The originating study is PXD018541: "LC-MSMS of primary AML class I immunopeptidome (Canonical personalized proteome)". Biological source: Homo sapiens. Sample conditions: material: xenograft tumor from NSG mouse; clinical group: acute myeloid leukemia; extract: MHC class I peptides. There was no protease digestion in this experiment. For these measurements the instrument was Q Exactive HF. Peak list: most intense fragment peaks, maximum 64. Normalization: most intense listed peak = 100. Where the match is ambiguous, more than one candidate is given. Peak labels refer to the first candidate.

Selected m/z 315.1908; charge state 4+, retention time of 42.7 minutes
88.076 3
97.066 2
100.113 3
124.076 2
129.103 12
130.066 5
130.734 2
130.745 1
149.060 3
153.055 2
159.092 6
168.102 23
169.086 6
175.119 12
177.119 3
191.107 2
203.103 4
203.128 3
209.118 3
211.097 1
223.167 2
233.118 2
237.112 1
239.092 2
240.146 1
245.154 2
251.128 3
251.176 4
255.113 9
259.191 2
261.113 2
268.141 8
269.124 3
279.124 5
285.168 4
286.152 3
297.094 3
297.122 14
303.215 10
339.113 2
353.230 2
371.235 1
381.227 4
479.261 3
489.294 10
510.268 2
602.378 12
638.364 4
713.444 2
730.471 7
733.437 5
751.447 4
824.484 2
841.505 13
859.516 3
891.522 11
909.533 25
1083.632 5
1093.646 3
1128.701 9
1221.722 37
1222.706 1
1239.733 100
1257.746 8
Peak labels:
ion	m/z
y1 +R	175.119
y2 +K	303.215
y3 +W	489.294
y3^2+	245.154
y4 +L	602.378
y5 +K	730.471
y6 +E	859.516
y8 +RI	1128.701
b2 +ER	286.152
b8	1083.632
y5-17	713.444
y6-18	841.505
b2-18	268.141
b2-17	269.124
b3-18	381.227
b4-18	510.268
b5-18	638.364
b6-18	751.447
prec	1257.746
imm. W	159.092
Putative peptide: ERIEKLWKR [very high, 99%]
Monoisotopic mass: 1256.7353 Da | Error: -1.0 ppm | Explained intensity: 28% | Bonds covered: 8 of 8 | Protein match: Protein ELYS (AHCTF1, Q8WYP5) | Protein positions: 734-742 | Taxon: Homo sapiens | Precursor neutral mass: 1256.734 Da | Order taken from the database: none